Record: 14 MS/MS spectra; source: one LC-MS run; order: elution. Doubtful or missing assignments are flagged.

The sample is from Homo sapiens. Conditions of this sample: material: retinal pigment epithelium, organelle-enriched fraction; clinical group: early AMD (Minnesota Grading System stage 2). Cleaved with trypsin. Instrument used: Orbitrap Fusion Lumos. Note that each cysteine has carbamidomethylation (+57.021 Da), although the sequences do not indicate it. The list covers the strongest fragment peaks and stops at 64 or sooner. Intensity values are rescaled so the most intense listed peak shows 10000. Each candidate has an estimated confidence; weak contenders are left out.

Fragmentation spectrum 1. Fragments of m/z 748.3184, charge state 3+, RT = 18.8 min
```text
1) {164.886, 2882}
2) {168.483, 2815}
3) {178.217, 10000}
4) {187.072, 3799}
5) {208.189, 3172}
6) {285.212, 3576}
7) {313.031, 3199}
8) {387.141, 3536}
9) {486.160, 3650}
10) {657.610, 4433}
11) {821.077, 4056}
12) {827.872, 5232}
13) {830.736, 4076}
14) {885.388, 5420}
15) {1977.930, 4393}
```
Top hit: GESAEDKEHEEGRDSEEGPR
Confidence in the match: 0.60
Annotation:
827.872  y14 2+
885.388  y15 2+
187.072  b2

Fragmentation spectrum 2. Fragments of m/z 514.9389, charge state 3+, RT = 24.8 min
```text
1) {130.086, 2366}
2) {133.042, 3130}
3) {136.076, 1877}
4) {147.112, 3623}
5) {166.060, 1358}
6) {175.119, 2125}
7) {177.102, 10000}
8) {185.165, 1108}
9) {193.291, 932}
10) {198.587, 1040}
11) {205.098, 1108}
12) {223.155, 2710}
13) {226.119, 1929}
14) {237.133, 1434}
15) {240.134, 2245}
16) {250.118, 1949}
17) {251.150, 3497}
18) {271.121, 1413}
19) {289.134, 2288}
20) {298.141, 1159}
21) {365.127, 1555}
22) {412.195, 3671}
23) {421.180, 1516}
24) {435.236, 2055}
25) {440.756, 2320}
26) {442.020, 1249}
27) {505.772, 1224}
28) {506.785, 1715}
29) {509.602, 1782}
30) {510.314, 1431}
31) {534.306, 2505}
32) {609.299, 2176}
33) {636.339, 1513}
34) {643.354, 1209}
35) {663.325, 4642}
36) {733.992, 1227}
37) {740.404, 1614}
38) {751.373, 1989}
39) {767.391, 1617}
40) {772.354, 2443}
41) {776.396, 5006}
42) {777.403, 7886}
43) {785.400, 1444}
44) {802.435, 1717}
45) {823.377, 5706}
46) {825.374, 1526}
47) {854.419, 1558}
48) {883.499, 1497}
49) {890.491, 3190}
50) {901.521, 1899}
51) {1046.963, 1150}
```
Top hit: RKPQEQLLECNK
Confidence in the match: 0.90
Mods: only the fixed ones
Annotation:
147.112  y1
421.180  y3
663.325  y5
776.396  y6
510.314  b4
440.756  b7 2+
130.086  y1-NH3
133.042  C(cam) immonium

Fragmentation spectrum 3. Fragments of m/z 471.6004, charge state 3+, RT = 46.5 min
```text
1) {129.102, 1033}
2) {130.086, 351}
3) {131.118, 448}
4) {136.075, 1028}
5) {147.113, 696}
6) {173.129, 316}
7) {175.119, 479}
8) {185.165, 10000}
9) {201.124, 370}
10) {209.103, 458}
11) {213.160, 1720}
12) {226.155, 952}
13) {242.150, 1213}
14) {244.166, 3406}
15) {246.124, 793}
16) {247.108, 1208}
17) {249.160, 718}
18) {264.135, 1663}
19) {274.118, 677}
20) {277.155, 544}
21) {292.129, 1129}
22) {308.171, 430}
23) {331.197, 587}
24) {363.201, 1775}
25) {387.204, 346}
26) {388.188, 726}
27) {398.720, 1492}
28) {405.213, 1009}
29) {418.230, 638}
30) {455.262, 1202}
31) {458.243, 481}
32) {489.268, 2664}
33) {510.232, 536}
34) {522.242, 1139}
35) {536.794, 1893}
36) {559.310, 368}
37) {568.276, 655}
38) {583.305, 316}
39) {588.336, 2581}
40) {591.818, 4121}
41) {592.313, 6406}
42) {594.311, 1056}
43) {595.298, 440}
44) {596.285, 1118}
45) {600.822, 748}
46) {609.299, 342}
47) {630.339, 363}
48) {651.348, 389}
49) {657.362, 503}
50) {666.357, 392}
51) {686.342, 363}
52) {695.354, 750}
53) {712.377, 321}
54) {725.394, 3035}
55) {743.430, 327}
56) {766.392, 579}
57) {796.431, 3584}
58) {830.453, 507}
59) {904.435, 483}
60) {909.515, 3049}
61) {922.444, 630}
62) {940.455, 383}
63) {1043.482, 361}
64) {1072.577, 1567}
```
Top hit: VIQYLAHVASSPK
Confidence in the match: 0.99
Mods: none
Annotation:
147.113  y1
244.166  y2
331.197  y3
418.230  y4
489.268  y5
588.336  y6
725.394  y7
363.201  y7 2+
796.431  y8
398.720  y8 2+
909.515  y9
455.262  y9 2+
1072.577  y10
536.794  y10 2+
600.822  y11 2+
657.362  y12 2+
213.160  b2
129.102  y1-H2O
130.086  y1-NH3
226.155  y2-H2O
591.818  y11-H2O 2+
592.313  y11-NH3 2+
185.165  a2
209.103  int(AH)
242.150  int(IQ)
249.160  int(YL-CO)
264.135  int(QY-CO)
277.155  int(YL)
292.129  int(QY)
308.171  int(AHV)
405.213  int(IQY)
136.075  Y immonium

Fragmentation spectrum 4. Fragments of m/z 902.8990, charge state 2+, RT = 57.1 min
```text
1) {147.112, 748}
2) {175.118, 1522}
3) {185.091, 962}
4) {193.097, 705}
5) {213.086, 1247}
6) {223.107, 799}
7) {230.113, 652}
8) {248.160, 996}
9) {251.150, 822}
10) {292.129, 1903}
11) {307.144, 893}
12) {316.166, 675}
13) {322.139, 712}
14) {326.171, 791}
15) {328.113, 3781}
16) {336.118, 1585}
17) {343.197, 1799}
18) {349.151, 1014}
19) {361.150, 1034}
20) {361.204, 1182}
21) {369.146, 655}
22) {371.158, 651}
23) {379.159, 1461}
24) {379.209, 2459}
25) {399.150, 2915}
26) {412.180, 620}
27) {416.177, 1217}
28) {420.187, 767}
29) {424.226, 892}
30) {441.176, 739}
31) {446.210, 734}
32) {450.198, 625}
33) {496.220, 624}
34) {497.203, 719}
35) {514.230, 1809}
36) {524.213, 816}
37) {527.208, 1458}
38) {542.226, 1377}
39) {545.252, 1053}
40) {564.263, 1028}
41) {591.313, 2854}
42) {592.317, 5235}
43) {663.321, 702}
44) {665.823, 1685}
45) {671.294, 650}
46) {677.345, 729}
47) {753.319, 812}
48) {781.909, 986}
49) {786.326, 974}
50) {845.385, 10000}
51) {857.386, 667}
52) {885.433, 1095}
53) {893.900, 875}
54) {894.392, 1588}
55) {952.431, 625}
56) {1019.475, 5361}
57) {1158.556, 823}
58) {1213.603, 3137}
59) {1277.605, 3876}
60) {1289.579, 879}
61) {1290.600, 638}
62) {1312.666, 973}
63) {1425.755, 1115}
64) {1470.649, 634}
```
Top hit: DGYYMRPCVLTNCR
Confidence in the match: 0.90
Mods: only the fixed ones
Annotation:
175.118  y1
663.321  y5
1019.475  y8
845.385  y13 2+
336.118  b3
786.326  b6
1470.649  b12
1158.556  y9-NH3
1289.579  y10-NH3
893.900  prec-H2O 2+
894.392  prec-NH3 2+

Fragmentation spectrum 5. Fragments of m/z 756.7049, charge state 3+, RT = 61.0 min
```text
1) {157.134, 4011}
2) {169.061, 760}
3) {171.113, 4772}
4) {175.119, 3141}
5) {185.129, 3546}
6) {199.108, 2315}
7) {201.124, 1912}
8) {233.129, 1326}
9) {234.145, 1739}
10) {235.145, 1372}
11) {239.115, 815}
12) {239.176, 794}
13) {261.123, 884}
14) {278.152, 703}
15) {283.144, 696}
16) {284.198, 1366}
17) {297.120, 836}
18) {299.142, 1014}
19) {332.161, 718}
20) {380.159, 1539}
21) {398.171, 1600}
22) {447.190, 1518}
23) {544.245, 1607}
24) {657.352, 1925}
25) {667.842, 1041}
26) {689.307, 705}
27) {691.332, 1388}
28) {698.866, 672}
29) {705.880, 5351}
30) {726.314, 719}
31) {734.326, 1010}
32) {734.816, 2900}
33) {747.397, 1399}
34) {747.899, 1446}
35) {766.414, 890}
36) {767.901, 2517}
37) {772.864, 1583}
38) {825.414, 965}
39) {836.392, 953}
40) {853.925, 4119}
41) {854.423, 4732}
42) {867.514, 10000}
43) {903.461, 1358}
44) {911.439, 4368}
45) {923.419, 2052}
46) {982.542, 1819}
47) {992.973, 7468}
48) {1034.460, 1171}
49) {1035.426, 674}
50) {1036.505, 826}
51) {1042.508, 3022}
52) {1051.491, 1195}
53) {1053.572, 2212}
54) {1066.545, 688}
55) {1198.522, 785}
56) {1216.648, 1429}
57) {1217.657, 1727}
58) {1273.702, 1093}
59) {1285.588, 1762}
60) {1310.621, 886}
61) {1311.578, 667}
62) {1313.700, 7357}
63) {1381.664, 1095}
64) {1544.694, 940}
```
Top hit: ALVYDGDTVSVHRPSFYADR
Confidence in the match: 0.90
Mods: none
Annotation:
175.119  y1
667.842  y11 2+
767.901  y13 2+
825.414  y14 2+
853.925  y15 2+
911.439  y16 2+
992.973  y17 2+
1042.508  y18 2+
185.129  b2
284.198  b3
157.134  a2
332.161  int(PSF)
854.423  y15 2+ iso1

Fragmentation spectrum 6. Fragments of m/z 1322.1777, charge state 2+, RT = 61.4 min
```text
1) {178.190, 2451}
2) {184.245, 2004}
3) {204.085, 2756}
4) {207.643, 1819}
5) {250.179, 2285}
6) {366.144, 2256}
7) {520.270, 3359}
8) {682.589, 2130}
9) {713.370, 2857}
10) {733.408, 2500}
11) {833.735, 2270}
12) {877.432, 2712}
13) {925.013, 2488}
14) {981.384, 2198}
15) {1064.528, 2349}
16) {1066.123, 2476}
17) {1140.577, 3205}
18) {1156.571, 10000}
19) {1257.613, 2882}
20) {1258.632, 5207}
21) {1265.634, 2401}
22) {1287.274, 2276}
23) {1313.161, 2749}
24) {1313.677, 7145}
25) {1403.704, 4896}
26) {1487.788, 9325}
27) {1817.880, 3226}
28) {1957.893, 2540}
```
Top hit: IPEVHHISQDPLHYSIASVSASQK
Confidence in the match: 0.90
Mods: none
Annotation:
520.270  y5
1140.577  y11
1487.788  y14
1817.880  y17
1265.634  y23 2+
713.370  b6
1156.571  b10
877.432  b15 2+
1313.161  prec-H2O 2+

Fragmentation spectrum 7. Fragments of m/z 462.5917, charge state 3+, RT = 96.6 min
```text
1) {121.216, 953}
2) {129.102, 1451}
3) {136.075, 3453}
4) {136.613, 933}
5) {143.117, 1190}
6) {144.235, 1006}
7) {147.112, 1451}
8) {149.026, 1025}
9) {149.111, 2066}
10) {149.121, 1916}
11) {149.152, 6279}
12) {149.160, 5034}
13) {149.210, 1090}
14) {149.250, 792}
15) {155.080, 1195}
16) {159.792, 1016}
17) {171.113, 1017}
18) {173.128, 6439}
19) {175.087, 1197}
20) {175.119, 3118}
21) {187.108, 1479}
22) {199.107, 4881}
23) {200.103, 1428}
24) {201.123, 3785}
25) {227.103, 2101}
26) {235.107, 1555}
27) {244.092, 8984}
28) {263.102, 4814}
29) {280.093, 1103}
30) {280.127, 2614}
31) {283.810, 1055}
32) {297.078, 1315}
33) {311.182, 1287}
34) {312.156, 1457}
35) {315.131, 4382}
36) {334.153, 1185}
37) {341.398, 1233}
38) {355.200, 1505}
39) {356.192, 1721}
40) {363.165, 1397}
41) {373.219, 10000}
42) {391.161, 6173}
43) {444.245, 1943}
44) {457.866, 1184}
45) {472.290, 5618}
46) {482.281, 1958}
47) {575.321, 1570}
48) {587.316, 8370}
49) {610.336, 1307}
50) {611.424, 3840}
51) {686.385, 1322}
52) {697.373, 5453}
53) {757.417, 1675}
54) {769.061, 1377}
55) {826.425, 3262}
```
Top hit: SLVDLTAVDVPTR
Confidence in the match: 0.99
Mods: none
Annotation:
175.119  y1
373.219  y3
472.290  y4
587.316  y5
686.385  y6
757.417  y7
201.123  b2
356.192  y3-NH3
173.128  a2
312.156  int(DVP)

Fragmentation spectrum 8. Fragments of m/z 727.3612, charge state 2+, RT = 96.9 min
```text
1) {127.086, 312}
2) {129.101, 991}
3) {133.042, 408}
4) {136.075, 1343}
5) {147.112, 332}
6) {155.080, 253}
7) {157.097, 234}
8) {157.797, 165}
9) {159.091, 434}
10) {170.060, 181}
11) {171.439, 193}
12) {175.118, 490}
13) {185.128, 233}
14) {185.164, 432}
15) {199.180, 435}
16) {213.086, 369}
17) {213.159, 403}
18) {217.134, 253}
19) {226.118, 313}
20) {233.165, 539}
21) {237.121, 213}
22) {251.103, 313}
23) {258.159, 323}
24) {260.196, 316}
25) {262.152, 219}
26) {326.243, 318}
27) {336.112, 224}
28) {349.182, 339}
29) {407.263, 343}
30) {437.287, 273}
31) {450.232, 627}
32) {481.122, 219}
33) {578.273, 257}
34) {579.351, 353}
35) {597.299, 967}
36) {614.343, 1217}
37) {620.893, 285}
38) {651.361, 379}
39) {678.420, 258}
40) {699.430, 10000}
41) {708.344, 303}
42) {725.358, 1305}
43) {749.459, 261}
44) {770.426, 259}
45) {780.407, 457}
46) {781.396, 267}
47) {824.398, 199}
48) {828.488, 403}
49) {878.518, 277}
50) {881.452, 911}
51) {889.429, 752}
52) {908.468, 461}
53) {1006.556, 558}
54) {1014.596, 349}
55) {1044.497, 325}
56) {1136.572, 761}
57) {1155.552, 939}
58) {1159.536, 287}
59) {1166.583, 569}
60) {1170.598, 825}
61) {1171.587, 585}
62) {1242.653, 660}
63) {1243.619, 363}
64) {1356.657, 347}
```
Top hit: VGMCEQAVTAFLK
Confidence in the match: 0.90
Mods: only the fixed ones
Annotation:
147.112  y1
260.196  y2
407.263  y3
579.351  y5
678.420  y6
749.459  y7
1006.556  y9
1166.583  y10
157.097  b2
129.101  a2
133.042  C(cam) immonium

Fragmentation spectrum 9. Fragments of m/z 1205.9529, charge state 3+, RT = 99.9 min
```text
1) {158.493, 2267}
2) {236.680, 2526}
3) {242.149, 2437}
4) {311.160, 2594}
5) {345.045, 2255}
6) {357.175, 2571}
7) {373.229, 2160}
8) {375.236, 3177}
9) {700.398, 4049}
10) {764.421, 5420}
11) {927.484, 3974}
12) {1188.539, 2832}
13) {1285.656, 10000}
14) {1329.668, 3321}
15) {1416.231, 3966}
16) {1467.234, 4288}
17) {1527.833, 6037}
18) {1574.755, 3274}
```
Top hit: IGALDLTTSSSPTTTTQSPAASPPPHTGQIPLDLSR
Confidence in the match: 0.60
Annotation:
375.236  y3
700.398  y6
1527.833  y14
764.421  y14 2+
927.484  y18 2+
1285.656  y25 2+
1416.231  y28 2+
242.149  b3
1329.668  b28-NH3 2+
357.175  int(GALD)

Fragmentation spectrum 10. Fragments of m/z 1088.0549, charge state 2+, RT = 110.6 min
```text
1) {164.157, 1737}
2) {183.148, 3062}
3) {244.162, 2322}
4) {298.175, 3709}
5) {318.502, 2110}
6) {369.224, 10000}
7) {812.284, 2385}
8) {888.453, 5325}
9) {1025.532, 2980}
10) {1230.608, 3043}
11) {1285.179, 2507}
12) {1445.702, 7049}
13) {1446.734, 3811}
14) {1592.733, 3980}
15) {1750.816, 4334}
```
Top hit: LTPISAFSQDNIYEVQPPR
Confidence in the match: 0.90
Mods: none
Annotation:
369.224  y3
888.453  y7
1230.608  y10
1445.702  y12
1750.816  y15
298.175  int(PIS)

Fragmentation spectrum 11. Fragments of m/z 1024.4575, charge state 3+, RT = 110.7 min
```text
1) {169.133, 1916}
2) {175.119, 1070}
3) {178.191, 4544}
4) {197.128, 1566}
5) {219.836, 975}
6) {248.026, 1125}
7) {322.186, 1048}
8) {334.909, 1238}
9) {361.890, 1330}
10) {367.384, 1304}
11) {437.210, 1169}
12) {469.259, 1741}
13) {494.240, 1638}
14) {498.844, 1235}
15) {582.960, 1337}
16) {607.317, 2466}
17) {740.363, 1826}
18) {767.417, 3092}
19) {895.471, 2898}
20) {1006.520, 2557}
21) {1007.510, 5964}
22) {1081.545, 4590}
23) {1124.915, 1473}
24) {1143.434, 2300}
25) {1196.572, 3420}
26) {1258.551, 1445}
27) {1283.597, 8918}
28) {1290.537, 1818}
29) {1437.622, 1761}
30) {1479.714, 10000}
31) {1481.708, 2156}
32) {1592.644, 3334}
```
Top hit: AHDLGITCCDFSSQPVSDGEQGLQFFR
Confidence in the match: 0.99
Mods: only the fixed ones
Annotation:
175.119  y1
322.186  y2
469.259  y3
767.417  y6
895.471  y7
1081.545  y9
1196.572  y10
1283.597  y11
1479.714  y13
740.363  y13 2+
437.210  b4
494.240  b5
607.317  b6
1143.434  b10
1290.537  b11
1592.644  b14
1006.520  y8-H2O
1007.510  y8-NH3
169.133  int(PV-CO)
197.128  int(PV)

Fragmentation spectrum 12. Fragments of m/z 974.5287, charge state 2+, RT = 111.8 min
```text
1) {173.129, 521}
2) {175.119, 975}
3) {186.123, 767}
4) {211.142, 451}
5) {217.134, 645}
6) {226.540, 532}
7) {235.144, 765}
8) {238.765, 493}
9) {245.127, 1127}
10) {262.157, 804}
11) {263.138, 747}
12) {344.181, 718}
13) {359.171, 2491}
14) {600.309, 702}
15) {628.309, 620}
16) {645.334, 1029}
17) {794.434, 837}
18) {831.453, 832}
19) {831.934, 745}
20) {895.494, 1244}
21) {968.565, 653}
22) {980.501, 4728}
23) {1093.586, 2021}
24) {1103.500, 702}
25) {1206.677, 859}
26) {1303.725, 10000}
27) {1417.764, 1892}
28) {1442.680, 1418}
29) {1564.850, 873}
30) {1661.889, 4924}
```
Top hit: TGKPFNPLLGETYELIR
Confidence in the match: 0.99
Mods: none
Annotation:
175.119  y1
794.434  y6
980.501  y8
1093.586  y9
1206.677  y10
1303.725  y11
1417.764  y12
1564.850  y13
1661.889  y14
831.453  y14 2+
895.494  y15 2+
645.334  b6
968.565  b9
628.309  b6-NH3
186.123  int(GK)
211.142  int(PL)
217.134  int(PF-CO)
245.127  int(PF)
359.171  int(PFN)

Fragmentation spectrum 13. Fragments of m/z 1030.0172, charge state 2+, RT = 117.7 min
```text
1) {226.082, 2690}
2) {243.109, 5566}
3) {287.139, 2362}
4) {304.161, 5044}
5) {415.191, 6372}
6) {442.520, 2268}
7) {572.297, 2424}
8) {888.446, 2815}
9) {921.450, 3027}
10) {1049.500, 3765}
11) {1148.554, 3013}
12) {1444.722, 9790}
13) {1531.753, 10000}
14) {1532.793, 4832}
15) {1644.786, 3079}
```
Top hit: ATNQISPAQVQGYFMLYK
Confidence in the match: 0.90
Mods: none
Annotation:
921.450  y7
1049.500  y8
1444.722  y12
1531.753  y13
415.191  b4
243.109  int(NQ)

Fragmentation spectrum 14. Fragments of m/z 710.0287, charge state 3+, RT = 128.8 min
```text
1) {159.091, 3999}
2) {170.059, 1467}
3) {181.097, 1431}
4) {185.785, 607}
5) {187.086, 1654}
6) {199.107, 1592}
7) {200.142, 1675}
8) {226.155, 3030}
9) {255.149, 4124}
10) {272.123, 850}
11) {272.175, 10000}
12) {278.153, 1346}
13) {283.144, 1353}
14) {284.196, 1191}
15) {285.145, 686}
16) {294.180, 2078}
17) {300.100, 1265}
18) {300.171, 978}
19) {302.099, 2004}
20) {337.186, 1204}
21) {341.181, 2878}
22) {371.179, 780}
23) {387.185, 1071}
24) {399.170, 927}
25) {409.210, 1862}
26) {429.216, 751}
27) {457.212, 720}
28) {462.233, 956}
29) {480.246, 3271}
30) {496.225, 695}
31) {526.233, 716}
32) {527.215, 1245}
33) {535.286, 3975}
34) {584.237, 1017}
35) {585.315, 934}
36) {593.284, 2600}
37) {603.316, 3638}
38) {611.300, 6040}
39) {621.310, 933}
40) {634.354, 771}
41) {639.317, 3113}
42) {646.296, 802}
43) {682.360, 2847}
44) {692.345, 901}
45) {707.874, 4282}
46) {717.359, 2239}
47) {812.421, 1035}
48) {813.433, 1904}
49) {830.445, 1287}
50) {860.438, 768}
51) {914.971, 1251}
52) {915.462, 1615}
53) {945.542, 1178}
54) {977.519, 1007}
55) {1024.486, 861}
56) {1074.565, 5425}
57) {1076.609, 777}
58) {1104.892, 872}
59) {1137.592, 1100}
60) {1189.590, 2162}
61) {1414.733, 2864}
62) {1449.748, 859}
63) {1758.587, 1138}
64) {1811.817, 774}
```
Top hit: WIEDGIPKDPFLNPDLMK
Confidence in the match: 0.99
Mods: none
Annotation:
278.153  y2
603.316  y5
717.359  y6
830.445  y7
977.519  y8
1074.565  y9
1189.590  y10
1414.733  y12
707.874  y12 2+
300.171  b2
429.216  b3
526.233  b4-H2O
272.175  a2
226.155  int(PK)
302.099  int(EDG)
341.181  int(PKD)
457.212  int(PDLM)
159.091  W immonium